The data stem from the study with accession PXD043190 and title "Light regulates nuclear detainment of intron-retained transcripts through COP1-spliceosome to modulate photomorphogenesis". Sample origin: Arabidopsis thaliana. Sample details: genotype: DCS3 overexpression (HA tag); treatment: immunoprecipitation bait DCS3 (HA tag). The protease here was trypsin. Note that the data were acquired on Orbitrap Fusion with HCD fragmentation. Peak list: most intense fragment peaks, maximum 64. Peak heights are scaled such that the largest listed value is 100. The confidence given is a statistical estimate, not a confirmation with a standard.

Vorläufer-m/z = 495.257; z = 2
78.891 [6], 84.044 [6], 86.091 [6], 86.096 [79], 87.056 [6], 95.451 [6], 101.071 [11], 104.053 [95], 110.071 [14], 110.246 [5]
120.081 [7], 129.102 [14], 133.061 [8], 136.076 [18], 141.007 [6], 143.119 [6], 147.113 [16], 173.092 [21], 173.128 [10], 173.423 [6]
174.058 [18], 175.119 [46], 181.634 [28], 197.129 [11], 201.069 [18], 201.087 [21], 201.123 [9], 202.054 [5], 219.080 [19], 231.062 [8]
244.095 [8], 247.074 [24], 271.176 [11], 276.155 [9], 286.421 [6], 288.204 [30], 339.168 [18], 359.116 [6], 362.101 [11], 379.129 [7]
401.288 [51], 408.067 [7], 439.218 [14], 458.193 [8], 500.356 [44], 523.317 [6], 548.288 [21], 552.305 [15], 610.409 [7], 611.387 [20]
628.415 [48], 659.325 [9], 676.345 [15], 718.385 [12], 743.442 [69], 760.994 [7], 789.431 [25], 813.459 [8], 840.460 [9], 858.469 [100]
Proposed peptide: MDDQVLLR, 99%
Modified residues: none
Molecular formula: C41H72N12O14S
Matched intensity: 60%
Cleavages seen: 7 of 7
Residues the ladder does not order: none
Fragment matches: imm Q-NH3 84.044 | imm L/I 86.096 | imm Q 101.071 | imm M 104.053 | y1 175.119 | a2 219.080 | int(DD) 231.062 | int(DQ) 244.095 | b2 247.074 | y2-NH3 271.176 | y2 288.204 | b3 362.101 | y3 401.288 | y4 500.356 | y5-NH3 611.387 | y5 628.415 | y6 743.442 | y7-H2O 840.460 | y7 858.469